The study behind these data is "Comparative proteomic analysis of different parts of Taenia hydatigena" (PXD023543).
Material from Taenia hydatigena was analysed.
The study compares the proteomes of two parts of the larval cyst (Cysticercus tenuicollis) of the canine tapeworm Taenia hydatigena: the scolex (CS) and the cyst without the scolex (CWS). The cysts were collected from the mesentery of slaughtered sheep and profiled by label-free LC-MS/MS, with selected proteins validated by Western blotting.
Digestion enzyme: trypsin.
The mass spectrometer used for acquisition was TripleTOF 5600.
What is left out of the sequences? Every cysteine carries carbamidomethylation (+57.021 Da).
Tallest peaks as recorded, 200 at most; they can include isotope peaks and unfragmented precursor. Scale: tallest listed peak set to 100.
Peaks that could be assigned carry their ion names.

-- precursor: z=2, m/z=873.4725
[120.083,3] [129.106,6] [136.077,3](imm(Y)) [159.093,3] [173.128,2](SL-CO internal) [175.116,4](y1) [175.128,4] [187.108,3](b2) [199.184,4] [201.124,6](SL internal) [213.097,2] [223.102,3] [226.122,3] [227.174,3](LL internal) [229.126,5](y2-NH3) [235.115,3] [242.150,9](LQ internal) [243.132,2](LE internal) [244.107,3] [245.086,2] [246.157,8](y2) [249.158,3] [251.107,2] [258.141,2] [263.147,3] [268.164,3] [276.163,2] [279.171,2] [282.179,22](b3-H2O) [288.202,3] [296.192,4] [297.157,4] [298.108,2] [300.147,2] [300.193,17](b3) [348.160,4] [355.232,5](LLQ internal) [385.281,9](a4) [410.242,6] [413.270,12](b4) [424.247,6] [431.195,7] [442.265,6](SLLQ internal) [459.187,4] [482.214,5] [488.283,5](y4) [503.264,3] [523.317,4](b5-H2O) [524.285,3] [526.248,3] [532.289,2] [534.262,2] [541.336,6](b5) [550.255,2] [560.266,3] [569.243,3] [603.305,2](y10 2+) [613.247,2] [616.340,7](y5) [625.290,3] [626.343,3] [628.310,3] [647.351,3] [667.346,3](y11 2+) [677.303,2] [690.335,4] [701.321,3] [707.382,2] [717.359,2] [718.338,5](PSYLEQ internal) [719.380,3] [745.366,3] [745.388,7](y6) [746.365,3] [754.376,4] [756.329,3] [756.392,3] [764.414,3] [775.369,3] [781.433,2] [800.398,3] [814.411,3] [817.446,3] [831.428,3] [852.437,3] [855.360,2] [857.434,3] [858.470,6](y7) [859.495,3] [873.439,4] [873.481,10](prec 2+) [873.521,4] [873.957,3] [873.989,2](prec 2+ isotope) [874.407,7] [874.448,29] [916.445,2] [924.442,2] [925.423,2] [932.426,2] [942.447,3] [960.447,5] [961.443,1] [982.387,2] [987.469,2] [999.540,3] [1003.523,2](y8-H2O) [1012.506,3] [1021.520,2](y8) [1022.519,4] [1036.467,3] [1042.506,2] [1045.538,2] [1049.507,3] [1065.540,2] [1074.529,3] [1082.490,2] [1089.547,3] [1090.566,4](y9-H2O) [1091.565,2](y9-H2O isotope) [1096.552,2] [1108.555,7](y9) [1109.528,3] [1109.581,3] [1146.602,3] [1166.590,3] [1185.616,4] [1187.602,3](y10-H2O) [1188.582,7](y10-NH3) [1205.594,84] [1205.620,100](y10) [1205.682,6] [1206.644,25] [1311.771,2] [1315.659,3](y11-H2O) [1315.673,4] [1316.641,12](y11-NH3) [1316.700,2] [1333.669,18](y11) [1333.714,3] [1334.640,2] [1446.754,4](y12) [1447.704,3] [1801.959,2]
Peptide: VSLLQPSYLEQIEAR (0.99)
Molecular formula: C78H128N20O25
Calculated monoisotopic mass: 1744.9359 Da
Precursor error: -3.1 ppm
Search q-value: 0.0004
Order taken from the database: V1-S2, I12-E13